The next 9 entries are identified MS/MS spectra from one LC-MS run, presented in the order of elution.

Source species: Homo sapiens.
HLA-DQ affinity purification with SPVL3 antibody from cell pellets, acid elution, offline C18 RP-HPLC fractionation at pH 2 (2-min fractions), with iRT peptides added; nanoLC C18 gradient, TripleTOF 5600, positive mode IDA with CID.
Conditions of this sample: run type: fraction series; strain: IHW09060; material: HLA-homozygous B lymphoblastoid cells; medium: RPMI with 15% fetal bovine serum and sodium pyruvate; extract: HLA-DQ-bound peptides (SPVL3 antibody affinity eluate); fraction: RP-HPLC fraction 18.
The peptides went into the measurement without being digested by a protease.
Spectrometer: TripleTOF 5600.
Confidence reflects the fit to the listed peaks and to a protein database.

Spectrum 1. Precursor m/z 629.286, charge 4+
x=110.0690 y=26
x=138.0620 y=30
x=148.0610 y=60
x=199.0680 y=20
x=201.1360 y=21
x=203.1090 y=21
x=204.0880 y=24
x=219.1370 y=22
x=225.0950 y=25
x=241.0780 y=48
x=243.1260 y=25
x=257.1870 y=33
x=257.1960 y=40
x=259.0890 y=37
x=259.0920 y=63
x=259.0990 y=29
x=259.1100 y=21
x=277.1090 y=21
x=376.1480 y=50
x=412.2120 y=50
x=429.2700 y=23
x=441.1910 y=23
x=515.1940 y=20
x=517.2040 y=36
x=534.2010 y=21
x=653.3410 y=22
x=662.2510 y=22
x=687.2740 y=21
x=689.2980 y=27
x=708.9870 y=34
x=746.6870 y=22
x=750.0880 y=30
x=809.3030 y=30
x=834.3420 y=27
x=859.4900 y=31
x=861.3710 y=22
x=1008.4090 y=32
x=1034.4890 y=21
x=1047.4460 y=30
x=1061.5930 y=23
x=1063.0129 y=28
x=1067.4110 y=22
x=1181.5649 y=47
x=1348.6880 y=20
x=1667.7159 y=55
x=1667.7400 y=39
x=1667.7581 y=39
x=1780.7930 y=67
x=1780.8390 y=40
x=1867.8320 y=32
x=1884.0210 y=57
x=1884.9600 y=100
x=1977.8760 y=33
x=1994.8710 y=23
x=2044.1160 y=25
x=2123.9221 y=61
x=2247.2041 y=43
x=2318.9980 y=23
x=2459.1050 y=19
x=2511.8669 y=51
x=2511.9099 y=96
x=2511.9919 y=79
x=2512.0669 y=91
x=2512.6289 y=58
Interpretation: SHHGDQM(ox)AQKSQSTQISQELEE 98%
Modified residues: oxidation on M7
Intensity explained: 26%
Fragment matches:
ion	m/z
y1 +E	148.0610
y2 +E	277.1090
b2 +SH	225.0950
b5 +HGD	534.2010
b6 +Q	662.2510
b7 +M(ox)	809.3030
b9 +AQ	1008.4090
b15	1667.7159
b15^2	834.3420
b16 +I	1780.7930
b17 +S	1867.8320
b19^2 +QE	1063.0129
b19^3	708.9870
b20^3 +L	746.6870
y2-18	259.0920
b18-18	1977.8760
imm H	110.0690

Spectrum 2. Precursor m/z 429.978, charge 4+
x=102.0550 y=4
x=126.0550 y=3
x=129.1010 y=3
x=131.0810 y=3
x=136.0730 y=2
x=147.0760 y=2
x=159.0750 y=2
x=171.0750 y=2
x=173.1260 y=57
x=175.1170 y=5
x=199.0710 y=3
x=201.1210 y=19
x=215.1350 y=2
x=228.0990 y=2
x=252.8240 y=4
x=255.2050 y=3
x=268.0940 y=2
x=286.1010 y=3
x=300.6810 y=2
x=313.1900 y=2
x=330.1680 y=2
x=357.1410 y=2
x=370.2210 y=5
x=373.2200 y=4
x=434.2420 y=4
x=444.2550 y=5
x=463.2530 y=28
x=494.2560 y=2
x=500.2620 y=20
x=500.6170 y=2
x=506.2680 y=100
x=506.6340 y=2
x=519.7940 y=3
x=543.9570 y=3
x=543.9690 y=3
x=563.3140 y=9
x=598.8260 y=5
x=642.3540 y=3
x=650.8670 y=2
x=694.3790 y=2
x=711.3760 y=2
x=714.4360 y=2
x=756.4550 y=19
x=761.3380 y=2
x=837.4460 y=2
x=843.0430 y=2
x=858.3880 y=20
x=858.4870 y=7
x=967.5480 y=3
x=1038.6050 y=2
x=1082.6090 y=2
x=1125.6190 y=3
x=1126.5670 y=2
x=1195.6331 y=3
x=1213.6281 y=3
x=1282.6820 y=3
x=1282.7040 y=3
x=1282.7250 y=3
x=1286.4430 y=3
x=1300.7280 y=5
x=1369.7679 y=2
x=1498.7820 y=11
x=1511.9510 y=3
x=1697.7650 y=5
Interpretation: SLESSASALDRRAPTR 99%
Modified residues: none
Intensity explained: 73%
Fragment matches:
ion	m/z
y1 +R	175.1170
y3 +PT	373.2200
y4 +A	444.2550
y5^2 +R	300.6810
y6 +R	756.4550
y6^3	252.8240
y12	1300.7280
y12^2	650.8670
y12^3	434.2420
y13^2 +S	694.3790
y13^3	463.2530
y14^3 +E	506.2680
y15^3 +L	543.9570
b2 +SL	201.1210
b3 +E	330.1680
y6-17^2	370.2210
y8-17	967.5480
y9-17	1038.6050
y9-17^2	519.7940
y10-17	1125.6190
y10-17^2	563.3140
y11-18	1195.6331
y11-17^2	598.8260
y12-18	1282.7040
y12-17^2	642.3540
y13-18	1369.7679
y14-18	1498.7820
a2	173.1260
internal SA-28	131.0810
internal SA	159.0750
imm E	102.0550

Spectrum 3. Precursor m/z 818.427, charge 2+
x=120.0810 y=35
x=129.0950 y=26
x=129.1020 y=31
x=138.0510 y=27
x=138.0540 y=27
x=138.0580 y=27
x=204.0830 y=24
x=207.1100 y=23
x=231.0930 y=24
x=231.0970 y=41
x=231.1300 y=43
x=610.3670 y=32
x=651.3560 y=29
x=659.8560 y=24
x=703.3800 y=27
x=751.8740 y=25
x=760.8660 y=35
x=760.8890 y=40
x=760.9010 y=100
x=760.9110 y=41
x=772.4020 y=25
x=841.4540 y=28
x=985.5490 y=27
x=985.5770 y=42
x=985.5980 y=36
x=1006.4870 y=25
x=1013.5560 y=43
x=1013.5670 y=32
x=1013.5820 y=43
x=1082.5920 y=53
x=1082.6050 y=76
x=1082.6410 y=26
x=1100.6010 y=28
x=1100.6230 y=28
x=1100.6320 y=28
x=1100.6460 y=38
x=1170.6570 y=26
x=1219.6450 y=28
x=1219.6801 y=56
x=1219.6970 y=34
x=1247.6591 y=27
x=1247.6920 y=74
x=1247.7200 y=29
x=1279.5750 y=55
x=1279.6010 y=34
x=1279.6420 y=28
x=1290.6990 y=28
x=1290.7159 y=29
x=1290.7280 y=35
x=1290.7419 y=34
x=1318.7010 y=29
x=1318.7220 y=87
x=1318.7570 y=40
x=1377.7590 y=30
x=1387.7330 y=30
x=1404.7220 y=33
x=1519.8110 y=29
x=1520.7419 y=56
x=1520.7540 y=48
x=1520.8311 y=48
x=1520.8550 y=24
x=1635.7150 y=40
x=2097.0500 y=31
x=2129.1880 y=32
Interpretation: IKNVRTATESFASDP 90%
Modified residues: none
Intensity explained: 24%
Fragment matches:
ion	m/z
y2 +DP	231.0970
b9	1013.5670
b10 +S	1100.6010
b11 +F	1247.6591
b12 +A	1318.7010
b12^2	659.8560
b13^2 +S	703.3800
b14 +D	1520.7540
b14^2	760.8890
b10-18	1082.5920
b13-18	1387.7330
b14-18^2	751.8740
a9	985.5770
a11	1219.6801
a12	1290.7159
imm F	120.0810

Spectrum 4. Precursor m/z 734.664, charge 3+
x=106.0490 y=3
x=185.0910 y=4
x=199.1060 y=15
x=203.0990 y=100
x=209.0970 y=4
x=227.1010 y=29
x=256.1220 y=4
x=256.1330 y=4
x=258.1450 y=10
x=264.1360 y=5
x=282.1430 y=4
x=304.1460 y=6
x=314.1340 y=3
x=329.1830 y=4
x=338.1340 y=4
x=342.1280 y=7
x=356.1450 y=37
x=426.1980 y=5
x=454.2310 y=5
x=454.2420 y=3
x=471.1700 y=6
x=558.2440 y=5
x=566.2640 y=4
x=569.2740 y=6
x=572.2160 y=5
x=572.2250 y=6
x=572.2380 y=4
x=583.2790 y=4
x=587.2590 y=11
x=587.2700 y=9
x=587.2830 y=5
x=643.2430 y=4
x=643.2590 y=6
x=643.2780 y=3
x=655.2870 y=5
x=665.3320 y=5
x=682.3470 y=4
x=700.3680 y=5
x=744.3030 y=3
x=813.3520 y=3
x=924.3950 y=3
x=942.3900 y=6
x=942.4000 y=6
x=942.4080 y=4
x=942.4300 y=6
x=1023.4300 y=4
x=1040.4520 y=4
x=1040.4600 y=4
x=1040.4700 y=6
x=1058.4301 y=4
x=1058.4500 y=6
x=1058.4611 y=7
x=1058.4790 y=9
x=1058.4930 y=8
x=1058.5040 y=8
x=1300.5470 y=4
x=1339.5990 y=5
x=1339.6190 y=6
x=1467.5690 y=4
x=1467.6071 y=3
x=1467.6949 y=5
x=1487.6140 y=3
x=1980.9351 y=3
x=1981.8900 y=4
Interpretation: SGLANGTVNDEPTTATDPEEPS 90%
Modified residues: none
Intensity explained: 48%
Fragment matches:
ion	m/z
y1 +S	106.0490
y2 +P	203.0990
y5 +PEE	558.2440
b3 +SGL	258.1450
b4 +A	329.1830
b8	700.3680
b11 +NDE	1058.4790
y2-18	185.0910
y3-18	314.1340
b5-17	426.1980
b7-18	583.2790
b8-18	682.3470
b11-18	1040.4600
b14-18	1339.6190
b20-18	1981.8900
internal PEE-18	338.1340
internal DEP	342.1280
internal PEE	356.1450
internal DPEE	471.1700
internal PTTATD	587.2700

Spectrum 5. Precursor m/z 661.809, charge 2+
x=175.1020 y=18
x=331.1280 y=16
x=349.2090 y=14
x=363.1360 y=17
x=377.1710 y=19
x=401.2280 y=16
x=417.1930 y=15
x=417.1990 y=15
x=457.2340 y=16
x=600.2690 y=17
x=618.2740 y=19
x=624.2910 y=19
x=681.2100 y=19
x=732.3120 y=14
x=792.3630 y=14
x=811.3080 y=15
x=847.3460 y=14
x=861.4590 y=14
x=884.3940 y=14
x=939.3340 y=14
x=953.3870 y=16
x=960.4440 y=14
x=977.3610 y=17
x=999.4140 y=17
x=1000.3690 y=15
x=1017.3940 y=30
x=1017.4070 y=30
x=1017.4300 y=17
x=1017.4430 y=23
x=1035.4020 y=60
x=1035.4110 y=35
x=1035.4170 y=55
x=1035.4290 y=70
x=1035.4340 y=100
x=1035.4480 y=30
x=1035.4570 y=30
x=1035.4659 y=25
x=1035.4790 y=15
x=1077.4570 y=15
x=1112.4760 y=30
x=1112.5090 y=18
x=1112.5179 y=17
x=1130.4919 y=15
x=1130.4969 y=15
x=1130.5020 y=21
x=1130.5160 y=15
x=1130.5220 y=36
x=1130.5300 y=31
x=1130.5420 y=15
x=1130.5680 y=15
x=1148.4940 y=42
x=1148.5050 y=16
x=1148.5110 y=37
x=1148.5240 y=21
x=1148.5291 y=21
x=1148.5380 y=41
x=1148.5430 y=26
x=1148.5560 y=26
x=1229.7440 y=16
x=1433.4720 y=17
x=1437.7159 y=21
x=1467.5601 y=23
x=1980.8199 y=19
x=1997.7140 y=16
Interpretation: TSLDSNSSQDLVG 90%
Modified residues: none
Intensity explained: 11%
Fragment matches:
ion	m/z
b4	417.1990
b6 +SN	618.2740
b10	1035.4170
b11 +L	1148.5050
b6-18	600.2690
b10-18	1017.4070
b11-18	1130.4969

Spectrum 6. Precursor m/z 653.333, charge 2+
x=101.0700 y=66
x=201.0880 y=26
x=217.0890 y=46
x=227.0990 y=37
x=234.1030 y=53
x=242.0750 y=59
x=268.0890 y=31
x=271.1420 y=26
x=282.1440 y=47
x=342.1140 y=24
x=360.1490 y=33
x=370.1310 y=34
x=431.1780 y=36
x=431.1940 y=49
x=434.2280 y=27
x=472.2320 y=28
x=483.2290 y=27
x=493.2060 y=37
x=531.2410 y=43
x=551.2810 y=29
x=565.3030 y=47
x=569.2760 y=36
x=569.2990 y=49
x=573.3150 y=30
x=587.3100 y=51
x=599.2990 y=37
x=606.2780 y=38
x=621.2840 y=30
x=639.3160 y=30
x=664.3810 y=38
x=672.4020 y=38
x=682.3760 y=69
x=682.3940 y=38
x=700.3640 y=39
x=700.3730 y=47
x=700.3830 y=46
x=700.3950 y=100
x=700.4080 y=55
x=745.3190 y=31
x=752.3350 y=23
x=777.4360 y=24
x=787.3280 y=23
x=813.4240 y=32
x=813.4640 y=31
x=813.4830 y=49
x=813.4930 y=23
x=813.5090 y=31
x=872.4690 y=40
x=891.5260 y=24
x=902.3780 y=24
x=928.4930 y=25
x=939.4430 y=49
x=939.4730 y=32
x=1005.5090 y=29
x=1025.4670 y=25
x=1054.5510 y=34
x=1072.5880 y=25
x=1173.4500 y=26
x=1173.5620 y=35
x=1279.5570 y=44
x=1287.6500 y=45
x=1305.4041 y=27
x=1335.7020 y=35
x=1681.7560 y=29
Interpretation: LPTTSTVIDGSQS 90%
Modified residues: none
Intensity explained: 21%
Fragment matches:
ion	m/z
y2 +QS	234.1030
y5 +DGS	493.2060
y6 +I	606.2780
b7	700.3830
b8 +I	813.4640
b9 +D	928.4930
b11 +GS	1072.5880
y2-17	217.0890
y4-18	360.1490
b7-18	682.3760
b11-18	1054.5510
imm Q	101.0700

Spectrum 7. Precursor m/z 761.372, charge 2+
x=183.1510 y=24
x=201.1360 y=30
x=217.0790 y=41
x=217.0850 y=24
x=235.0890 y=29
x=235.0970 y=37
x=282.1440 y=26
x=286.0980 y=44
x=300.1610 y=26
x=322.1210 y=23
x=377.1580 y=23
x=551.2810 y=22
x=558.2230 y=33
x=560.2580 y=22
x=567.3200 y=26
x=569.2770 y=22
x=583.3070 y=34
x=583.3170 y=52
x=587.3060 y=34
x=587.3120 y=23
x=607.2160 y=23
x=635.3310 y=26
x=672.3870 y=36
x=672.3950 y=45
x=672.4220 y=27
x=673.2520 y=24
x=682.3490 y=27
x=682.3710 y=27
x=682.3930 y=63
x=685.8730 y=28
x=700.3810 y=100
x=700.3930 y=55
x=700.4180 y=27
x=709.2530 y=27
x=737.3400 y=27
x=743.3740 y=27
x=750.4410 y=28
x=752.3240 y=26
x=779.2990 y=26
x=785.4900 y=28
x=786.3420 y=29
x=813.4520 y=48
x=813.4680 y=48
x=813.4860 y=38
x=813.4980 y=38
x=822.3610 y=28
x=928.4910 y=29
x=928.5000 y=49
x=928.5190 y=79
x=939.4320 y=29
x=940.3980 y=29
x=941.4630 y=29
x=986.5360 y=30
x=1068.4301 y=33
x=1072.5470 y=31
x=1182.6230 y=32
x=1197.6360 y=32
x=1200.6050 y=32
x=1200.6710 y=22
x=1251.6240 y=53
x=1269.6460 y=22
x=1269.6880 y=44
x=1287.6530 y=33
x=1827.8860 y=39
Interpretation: LPTTSTVIDGSQSTD 90%
Modified residues: none
Intensity explained: 28%
Fragment matches:
ion	m/z
y2 +TD	235.0890
y3 +S	322.1210
y7	709.2530
y8 +I	822.3610
b7	700.3930
b8 +I	813.4680
b9 +D	928.5000
b11 +GS	1072.5470
b12 +Q	1200.6050
b13 +S	1287.6530
y2-18	217.0790
b6-18	583.3070
b7-18	682.3710
b12-18	1182.6230
b13-18	1269.6460
a2	183.1510
a7	672.3870
internal PTTSTV	587.3060

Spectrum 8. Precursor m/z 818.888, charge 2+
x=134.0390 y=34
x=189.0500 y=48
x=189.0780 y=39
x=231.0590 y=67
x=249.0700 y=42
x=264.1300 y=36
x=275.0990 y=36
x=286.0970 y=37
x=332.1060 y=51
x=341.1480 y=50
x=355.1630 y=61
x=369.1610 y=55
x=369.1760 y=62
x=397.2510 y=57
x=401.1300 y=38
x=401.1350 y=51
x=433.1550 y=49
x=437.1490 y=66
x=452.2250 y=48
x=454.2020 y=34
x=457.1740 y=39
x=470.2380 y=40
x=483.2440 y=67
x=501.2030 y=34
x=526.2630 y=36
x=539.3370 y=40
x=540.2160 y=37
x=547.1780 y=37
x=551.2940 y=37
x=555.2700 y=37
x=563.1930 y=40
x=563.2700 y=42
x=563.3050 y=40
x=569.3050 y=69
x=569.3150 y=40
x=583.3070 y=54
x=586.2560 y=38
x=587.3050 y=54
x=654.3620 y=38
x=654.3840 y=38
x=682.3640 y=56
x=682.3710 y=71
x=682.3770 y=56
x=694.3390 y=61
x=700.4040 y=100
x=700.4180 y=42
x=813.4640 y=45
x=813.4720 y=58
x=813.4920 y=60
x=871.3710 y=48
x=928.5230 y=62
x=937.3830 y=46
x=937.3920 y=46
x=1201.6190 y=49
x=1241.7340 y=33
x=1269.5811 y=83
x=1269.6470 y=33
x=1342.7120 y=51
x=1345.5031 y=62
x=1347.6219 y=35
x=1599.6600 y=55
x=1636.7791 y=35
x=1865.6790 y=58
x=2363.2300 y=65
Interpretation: LPTTSTVIDGSQSTDD 90%
Modified residues: none
Intensity explained: 24%
Fragment matches:
ion	m/z
y2 +DD	249.0700
y4 +ST	437.1490
y9	937.3830
b7	700.4040
b8 +I	813.4720
b9 +D	928.5230
y2-18	231.0590
y3-18	332.1060
y5-18	547.1780
b6-18	583.3070
b7-18	682.3770
b13-18	1269.6470
parent	1636.7791
internal PTTSTV	587.3050

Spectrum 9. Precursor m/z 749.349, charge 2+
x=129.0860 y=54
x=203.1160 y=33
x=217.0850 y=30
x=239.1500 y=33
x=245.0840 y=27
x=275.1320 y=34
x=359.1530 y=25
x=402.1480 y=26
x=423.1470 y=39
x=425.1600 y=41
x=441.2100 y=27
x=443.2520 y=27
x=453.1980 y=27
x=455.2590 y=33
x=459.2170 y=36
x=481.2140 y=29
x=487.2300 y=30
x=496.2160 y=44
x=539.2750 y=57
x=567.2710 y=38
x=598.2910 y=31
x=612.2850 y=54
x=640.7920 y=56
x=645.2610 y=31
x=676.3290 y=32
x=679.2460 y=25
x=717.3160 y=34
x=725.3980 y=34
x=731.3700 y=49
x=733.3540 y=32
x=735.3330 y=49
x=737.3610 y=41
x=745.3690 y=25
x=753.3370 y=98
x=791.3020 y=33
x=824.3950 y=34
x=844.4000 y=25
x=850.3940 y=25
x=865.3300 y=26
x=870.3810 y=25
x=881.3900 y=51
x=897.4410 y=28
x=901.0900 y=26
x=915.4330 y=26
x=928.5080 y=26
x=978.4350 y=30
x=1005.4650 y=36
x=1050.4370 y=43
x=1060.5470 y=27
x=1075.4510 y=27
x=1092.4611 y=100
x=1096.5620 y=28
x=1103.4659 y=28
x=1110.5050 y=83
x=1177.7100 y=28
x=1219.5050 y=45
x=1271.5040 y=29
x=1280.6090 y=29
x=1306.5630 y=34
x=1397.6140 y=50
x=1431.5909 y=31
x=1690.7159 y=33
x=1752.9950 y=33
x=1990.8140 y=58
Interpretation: GPGPEDTVQDNLGAAG 90%
Modified residues: none
Intensity explained: 22%
Fragment matches:
ion	m/z
y4	275.1320
y8	745.3690
y9 +V	844.4000
b8	753.3370
b9 +Q	881.3900
b11 +DN	1110.5050
b13 +LG	1280.6090
b8-18	735.3330
b10-18	978.4350
b11-18	1092.4611